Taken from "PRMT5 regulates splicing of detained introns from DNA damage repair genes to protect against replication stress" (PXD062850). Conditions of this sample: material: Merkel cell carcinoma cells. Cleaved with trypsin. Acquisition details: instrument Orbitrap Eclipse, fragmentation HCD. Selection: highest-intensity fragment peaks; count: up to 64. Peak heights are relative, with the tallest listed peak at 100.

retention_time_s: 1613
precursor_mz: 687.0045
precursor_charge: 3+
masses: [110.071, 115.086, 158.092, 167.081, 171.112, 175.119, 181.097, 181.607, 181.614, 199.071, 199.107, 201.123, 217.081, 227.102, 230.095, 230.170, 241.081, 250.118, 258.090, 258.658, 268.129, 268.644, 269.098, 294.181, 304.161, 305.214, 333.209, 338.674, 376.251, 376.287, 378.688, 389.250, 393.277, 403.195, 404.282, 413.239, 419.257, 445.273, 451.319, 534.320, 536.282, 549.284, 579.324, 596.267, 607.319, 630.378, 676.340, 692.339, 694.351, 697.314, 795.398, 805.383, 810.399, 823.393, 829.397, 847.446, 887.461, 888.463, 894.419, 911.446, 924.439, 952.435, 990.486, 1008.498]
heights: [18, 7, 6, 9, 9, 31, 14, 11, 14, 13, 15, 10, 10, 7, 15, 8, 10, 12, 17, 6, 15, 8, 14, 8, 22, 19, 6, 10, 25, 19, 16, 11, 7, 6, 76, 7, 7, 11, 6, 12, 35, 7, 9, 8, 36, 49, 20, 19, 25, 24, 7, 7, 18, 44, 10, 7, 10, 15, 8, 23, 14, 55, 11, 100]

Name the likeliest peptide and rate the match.
1. (+304.21)-AC(+57.02)ASEEVPTLTYEER - 99%

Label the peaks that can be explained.
158.09: y1-17
171.11: internal PT-28
175.12: y1
181.10: internal PT-18
199.07: internal SE-18
199.11: internal PT
217.08: internal SE
304.16: y2
305.21: tag ion
376.25: b1
413.24: internal PTLT
536.28: b2
579.32: a3
596.27: y4
607.32: b3
676.34: b4-18
694.35: b4
697.31: y5
795.40: a5
805.38: b5-18
810.40: y6
823.39: b5
894.42: y7-17
911.45: y7
924.44: a6
952.44: b6
990.49: y8-18
1008.50: y8

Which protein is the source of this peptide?
Leucine-zipper-like transcriptional regulator 1 (LZTR1, Q8N653), residues 341 to 355.

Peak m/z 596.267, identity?
What appears at m/z 596.267 is y4, namely the last 4 residues (YEER), charge 1+.